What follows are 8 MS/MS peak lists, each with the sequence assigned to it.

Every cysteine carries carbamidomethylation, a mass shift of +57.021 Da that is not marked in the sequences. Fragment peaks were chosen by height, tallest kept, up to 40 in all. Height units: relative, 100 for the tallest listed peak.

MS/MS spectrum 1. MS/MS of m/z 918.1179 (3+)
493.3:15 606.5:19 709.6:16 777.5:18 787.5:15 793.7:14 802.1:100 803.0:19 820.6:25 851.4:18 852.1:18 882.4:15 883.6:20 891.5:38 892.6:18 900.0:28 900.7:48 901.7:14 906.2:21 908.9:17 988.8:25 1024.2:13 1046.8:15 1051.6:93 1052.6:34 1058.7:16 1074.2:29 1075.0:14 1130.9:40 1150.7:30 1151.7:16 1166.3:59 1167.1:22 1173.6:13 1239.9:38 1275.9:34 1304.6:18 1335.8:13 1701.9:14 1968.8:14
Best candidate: MLNTTTDPIADMINAVCADVIAFAGK - 0.90
Calculated monoisotopic mass: 2751.3282 Da
Mass error: +1.3 ppm
Matched intensity: 69%
Peak labels: 493.3 -> y5 | 606.5 -> y6 | 820.6 -> y8 | 891.5 -> y9 | 1051.6 -> y10 | 1150.7 -> y11 | 1335.8 -> y13 | 883.6 -> y17²⁺ | 988.8 -> y19²⁺ | 777.5 -> b7 | 1058.7 -> b10 | 1173.6 -> b11 | 1304.6 -> b12 | 709.6 -> b13²⁺ | 802.1 -> b15²⁺ | 1701.9 -> b16 | 851.4 -> b16²⁺ | 1074.2 -> b20²⁺ | 1130.9 -> b21²⁺ | 1166.3 -> b22²⁺ | 1239.9 -> b23²⁺ | 892.6 -> y9 M+1 | 1052.6 -> y10 M+1 | 1151.7 -> y11 M+1

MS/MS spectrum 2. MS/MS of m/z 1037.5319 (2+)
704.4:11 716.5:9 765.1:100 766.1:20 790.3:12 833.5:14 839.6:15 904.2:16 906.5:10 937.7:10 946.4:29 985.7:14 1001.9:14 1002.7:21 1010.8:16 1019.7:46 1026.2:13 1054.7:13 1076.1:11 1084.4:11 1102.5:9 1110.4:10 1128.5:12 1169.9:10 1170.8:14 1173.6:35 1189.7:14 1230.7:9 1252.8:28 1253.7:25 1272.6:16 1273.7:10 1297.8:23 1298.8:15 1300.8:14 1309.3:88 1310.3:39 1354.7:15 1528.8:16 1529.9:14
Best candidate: EVSEEDIVNILETTIQNK - 0.90
Calculated monoisotopic mass: 2073.0477 Da
Mass error: +0.7 ppm
Matched intensity: 17%
Peak labels: 704.4 -> y6 | 833.5 -> y7 | 946.4 -> y8 | 1173.6 -> y10 | 1272.6 -> y11 | 1128.5 -> b10 | 1110.4 -> b10-H2O | 1273.7 -> y11 M+1

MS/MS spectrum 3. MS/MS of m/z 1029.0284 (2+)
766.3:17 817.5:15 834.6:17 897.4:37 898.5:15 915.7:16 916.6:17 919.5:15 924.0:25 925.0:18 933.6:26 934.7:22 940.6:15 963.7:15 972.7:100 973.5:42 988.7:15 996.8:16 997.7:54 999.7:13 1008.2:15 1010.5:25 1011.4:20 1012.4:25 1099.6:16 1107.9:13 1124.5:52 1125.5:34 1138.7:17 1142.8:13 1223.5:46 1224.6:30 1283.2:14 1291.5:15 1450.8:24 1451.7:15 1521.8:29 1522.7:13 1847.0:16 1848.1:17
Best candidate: LPPEVANLVNLMEM[Oxidation]DISR - 0.95
Calculated monoisotopic mass: 2056.0333 Da
Mass error: +4.3 ppm
Matched intensity: 66%
Peak labels: 766.3 -> y6 | 897.4 -> y7 | 1010.5 -> y8 | 1124.5 -> y9 | 1223.5 -> y10 | 1450.8 -> y12 | 1521.8 -> y13 | 1847.0 -> y16 | 924.0 -> y16²⁺ | 972.7 -> y17²⁺ | 834.6 -> b8 | 933.6 -> b9 | 1291.5 -> b12 | 963.7 -> y17-H2O²⁺ | 817.5 -> b8-NH3 | 916.6 -> b9-NH3 | 1142.8 -> b11-H2O | 898.5 -> y7 M+1 | 1011.4 -> y8 M+1 | 1125.5 -> y9 M+1 | 1224.6 -> y10 M+1 | 1451.7 -> y12 M+1 | 1522.7 -> y13 M+1 | 1848.1 -> y16 M+1

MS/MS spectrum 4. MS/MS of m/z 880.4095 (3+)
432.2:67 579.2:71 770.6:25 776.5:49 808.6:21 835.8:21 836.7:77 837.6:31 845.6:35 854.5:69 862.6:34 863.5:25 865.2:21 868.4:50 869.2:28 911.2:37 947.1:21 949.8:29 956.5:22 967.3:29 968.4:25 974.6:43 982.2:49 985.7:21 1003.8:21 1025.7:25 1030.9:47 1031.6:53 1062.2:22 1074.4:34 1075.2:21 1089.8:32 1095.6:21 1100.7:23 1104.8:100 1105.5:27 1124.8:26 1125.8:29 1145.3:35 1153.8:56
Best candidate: GVDLDQLLDMSNEQLM[Oxidation]ELFPCR - 0.90
Calculated monoisotopic mass: 2638.2077 Da
Mass error: -0.4 ppm
Matched intensity: 40%
Peak labels: 432.2 -> y3 | 579.2 -> y4 | 770.6 -> y12²⁺ | 835.8 -> y13²⁺ | 949.8 -> y15²⁺ | 854.5 -> b8 | 1100.7 -> b10 | 836.7 -> b15²⁺ | 974.6 -> b17²⁺ | 1030.9 -> b18²⁺ | 1104.8 -> b19²⁺ | 1095.6 -> b19-H2O²⁺

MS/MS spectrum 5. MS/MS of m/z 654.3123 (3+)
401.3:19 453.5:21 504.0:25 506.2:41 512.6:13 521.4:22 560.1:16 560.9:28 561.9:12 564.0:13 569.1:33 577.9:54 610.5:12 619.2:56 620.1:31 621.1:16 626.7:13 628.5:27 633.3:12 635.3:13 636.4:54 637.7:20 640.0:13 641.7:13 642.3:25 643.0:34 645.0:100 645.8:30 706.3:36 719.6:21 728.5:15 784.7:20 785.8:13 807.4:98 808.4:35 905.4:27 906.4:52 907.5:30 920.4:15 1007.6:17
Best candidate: KQGPEGSNDQITSLDTDR - 0.90
Calculated monoisotopic mass: 1959.9134 Da
Mass error: +0.9 ppm
Matched intensity: 37%
Peak labels: 506.2 -> y4 | 619.2 -> y5 | 706.3 -> y6 | 807.4 -> y7 | 920.4 -> y8 | 521.4 -> b10²⁺ | 577.9 -> b11²⁺ | 628.5 -> b12²⁺ | 728.5 -> b14²⁺ | 719.6 -> b14-H2O²⁺ | 808.4 -> y7 M+1

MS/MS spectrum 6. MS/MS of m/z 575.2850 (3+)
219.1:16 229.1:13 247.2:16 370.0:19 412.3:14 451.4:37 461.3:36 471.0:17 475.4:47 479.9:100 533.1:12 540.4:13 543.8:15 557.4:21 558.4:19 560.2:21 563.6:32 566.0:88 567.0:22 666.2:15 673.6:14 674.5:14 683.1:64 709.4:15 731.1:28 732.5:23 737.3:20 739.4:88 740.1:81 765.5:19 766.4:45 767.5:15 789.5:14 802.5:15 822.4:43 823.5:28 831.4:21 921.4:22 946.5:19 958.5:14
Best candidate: DMIGHLVGPDNSNINK - 0.90
Calculated monoisotopic mass: 1722.8359 Da
Mass error: -1.6 ppm
Matched intensity: 41%
Peak labels: 451.4 -> y8²⁺ | 958.5 -> y9 | 479.9 -> y9²⁺ | 683.1 -> y13²⁺ | 739.4 -> y14²⁺ | 247.2 -> b2 | 766.4 -> b7 | 412.3 -> b8²⁺ | 732.5 -> b14²⁺ | 789.5 -> b15²⁺ | 557.4 -> y5-H2O | 229.1 -> b2-H2O | 219.1 -> a2 | 767.5 -> b7 M+1

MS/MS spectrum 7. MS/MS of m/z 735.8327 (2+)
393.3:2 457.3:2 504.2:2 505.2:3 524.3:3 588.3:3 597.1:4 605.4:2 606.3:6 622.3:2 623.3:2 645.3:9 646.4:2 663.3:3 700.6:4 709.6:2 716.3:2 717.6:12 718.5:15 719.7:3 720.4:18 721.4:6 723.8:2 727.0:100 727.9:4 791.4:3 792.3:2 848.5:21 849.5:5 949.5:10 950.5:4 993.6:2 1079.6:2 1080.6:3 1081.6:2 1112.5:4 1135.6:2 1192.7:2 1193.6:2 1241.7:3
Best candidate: QTEYTGAPVMMDK - 0.99
Calculated monoisotopic mass: 1469.6531 Da
Mass error: -1.5 ppm
Matched intensity: 66%
Peak labels: 393.3 -> y3 | 524.3 -> y4 | 720.4 -> y6 | 791.4 -> y7 | 949.5 -> y9 | 1112.5 -> y10 | 1241.7 -> y11 | 504.2 -> b4-H2O | 505.2 -> b4-NH3 | 663.3 -> b6-NH3 | 848.5 -> y8 or b8 | 727.0 -> precursor-H2O²⁺ | 721.4 -> y6 M+1 | 792.3 -> y7 M+1 | 950.5 -> y9 M+1

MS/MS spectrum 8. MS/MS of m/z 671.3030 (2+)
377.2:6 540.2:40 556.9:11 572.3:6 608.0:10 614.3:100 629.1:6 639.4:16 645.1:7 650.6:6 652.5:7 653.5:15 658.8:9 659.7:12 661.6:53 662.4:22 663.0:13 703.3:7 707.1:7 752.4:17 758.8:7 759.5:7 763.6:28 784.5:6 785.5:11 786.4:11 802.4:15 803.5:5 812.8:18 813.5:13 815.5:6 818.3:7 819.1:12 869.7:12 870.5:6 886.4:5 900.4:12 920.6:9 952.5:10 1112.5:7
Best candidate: DNCSLLVYDDK - 0.99
Calculated monoisotopic mass: 1340.5918 Da
Mass error: -0.3 ppm
Matched intensity: 27%
Peak labels: 377.2 -> y3 | 540.2 -> y4 | 639.4 -> y5 | 752.4 -> y6 | 952.5 -> y8 | 1112.5 -> y9 | 556.9 -> y9²⁺ | 703.3 -> b6 | 802.4 -> b7 | 572.3 -> b5-H2O | 784.5 -> b7-H2O | 785.5 -> b7-NH3 | 803.5 -> b7 M+1

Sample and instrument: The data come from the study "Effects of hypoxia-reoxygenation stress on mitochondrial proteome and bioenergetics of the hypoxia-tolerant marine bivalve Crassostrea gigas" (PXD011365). The sample was sourced from Magallana gigas. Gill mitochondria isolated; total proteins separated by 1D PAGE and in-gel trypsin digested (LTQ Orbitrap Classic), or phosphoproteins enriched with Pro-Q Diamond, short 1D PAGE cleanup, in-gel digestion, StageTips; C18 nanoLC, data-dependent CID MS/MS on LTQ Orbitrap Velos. Enzymatic digestion was performed using trypsin. Fragment tolerance: 0.5 m/z.